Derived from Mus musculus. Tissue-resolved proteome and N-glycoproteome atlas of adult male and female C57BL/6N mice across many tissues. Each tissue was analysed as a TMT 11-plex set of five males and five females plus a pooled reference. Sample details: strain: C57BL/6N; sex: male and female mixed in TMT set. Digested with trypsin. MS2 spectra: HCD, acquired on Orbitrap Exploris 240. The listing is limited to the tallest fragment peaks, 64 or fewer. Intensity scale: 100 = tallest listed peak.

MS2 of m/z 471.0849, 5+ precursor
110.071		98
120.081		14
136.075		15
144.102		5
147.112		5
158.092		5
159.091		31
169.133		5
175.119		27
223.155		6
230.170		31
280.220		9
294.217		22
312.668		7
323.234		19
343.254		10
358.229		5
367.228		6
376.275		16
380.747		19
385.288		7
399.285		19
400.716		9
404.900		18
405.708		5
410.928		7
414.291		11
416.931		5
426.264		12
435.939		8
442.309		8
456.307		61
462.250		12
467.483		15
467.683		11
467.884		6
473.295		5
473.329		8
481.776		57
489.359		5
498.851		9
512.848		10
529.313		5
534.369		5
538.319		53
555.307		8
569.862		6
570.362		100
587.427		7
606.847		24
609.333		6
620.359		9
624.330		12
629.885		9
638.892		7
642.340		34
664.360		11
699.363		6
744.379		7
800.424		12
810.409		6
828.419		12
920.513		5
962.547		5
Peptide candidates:
1) [+229.1629]-K[+229.1629]PLNIDHLSDDK[+229.1629]LR: 0.99
Modifications: a TMT 6/10/11-plex tag on the N-terminus, a TMT 6/10/11-plex tag on K1 and a TMT 6/10/11-plex tag on K12 | Precursor error: -2.5 ppm | Explained intensity: 65% | Bonds covered: 10 of 13 | From protein: Troponin T, fast skeletal muscle (Tnnt3, Q9QZ47) | Precursor neutral mass: 2350.388 Da
Peak identities: 175.119 = y1; 323.234 = y3^2; 380.747 = y4^2; 962.547 = y6; 481.776 = y6^2; 538.319 = y7^2; 606.847 = y8^2; 404.900 = y8^3; 664.360 = y9^2; 587.427 = b1; 294.217 = b1^2; 399.285 = b3^2; 456.307 = b4^2; 512.848 = b5^2; 570.362 = b6^2; 638.892 = b7^2; 426.264 = b7^3; 158.092 = y1-17; 529.313 = y7-18^2; 629.885 = b7-18^2; 467.483 = precursor-18^5; 467.683 = precursor-17^5; 473.295 = internal DK[+229.1629]; 110.071 = immonium H; 230.170 = tag ion; 467.884 = precursor-17^5 M+1